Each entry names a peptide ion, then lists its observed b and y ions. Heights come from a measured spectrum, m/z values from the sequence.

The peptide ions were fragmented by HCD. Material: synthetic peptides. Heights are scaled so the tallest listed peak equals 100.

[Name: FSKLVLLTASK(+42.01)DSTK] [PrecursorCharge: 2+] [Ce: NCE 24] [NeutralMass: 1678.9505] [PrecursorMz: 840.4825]
1) [1317.762 22.0] "y_12"
2) [1204.678 58.0] "y_11"
3) [1105.610 100.0] "y_10"
4) [992.526 75.0] "y_9"
5) [902.571 11.0] "b_8"
6) [879.442 87.0] "y_8"
7) [801.523 55.0] "b_7"
8) [778.394 35.0] "y_7"
9) [766.948 21.0] "y_14(2+)"
10) [723.432 31.0] "y_13(2+)"
11) [707.357 37.0] "y_6"
12) [688.439 55.0] "b_6"
13) [620.325 8.0] "y_5"
14) [575.355 59.0] "b_5"
15) [476.287 32.0] "b_4"
16) [363.203 9.0] "b_3"
17) [335.193 8.0] "y_3"
18) [147.113 7.0] "y_1"

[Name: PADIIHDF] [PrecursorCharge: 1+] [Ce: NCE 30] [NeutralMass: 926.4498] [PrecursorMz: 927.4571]
1) [830.404 4.0] "y_7"
2) [762.378 23.0] "b_7"
3) [647.351 32.0] "b_6"
4) [644.340 4.0] "y_5"
5) [531.256 17.0] "y_4"
6) [510.292 25.0] "b_5"
7) [418.172 100.0] "y_3"
8) [397.208 81.0] "b_4"
9) [284.124 57.0] "b_3"
10) [281.113 5.0] "y_2"
11) [169.097 5.0] "b_2"
12) [166.086 4.0] "y_1"

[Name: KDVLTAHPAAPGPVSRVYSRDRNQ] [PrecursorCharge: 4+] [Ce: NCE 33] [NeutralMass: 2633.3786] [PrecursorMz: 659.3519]
1) [935.488 56.1] "y_17(2+)"
2) [886.961 12.2] "y_16(2+)"
3) [851.443 14.6] "y_15(2+)"
4) [836.102 19.5] "y_23(3+)"
5) [830.110 7.3] "b_23(3+)"
6) [815.924 31.7] "y_14(2+)"
7) [797.760 9.8] "y_22(3+)"
8) [727.042 24.4] "y_20(3+)"
9) [721.394 4.9] "b_15(2+)"
10) [693.359 7.3] "y_19(3+)"
11) [669.680 17.1] "y_18(3+)"
12) [628.366 9.8] "b_6"
13) [623.994 100.0] "y_17(3+)"
14) [591.643 4.9] "y_16(3+)"
15) [567.964 7.3] "y_15(3+)"
16) [544.285 17.1] "y_14(3+)"
17) [532.247 4.9] "y_4"
18) [502.780 9.8] "b_10(2+)"
19) [467.261 7.3] "b_9(2+)"
20) [456.282 7.3] "b_4"
21) [417.220 14.6] "y_3"
22) [383.216 9.8] "b_7(2+)"
23) [343.198 7.3] "b_3"
24) [244.129 36.6] "b_2"
25) [147.076 53.7] "y_1"